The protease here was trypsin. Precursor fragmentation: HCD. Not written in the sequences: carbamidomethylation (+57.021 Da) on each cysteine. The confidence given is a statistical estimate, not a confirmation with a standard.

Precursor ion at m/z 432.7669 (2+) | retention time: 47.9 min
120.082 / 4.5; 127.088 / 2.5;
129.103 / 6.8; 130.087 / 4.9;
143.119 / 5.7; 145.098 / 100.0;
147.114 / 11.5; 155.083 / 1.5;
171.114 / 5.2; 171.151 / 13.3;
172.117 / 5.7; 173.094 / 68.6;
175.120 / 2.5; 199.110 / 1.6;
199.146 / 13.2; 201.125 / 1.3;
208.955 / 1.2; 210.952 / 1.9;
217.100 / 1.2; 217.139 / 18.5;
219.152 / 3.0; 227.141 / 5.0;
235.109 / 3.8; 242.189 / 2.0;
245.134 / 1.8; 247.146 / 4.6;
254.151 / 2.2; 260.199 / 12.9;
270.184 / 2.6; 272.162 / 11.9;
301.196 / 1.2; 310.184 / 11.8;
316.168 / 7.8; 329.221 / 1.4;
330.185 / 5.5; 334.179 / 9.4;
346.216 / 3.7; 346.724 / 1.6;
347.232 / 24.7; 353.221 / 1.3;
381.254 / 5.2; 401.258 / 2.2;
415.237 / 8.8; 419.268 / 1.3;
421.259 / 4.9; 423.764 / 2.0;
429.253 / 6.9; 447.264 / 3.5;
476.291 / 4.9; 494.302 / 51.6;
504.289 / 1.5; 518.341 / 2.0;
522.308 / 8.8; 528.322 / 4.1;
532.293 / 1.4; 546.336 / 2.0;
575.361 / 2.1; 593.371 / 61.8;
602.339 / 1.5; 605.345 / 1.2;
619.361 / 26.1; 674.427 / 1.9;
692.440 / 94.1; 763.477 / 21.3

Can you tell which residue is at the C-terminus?
That is lysine (K).

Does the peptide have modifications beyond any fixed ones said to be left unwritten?
No modifications to list.

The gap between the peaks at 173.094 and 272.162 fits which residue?
The distance between the peaks is 99.068, which fits the residue mass of valine (V), 99.068.

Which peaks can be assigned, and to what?
147.114 y1
260.199 y2
347.232 y3
494.302 y4
593.371 y5
692.440 y6
346.724 y6++
763.477 y7
173.094 b2
272.162 b3
129.103 y1-H2O
130.087 y1-NH3
242.189 y2-H2O
329.221 y3-H2O
476.291 y4-H2O
575.361 y5-H2O
674.427 y6-H2O
155.083 b2-H2O
254.151 b3-H2O
353.221 b4-H2O
145.098 a2
423.764 p-H2O++
143.119 internal AV-CO
171.114 internal AV
171.151 internal VV-CO
199.146 internal VV
201.125 internal SL
217.100 internal FS-H2O
219.152 internal VF-CO
235.109 internal FS
247.146 internal VF
270.184 internal AVV
316.168 internal VFS-H2O
334.179 internal VFS
346.216 internal VVF
447.264 internal VFSL
120.082 imm(F)

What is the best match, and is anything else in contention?
1. TAVVFSLK (99%)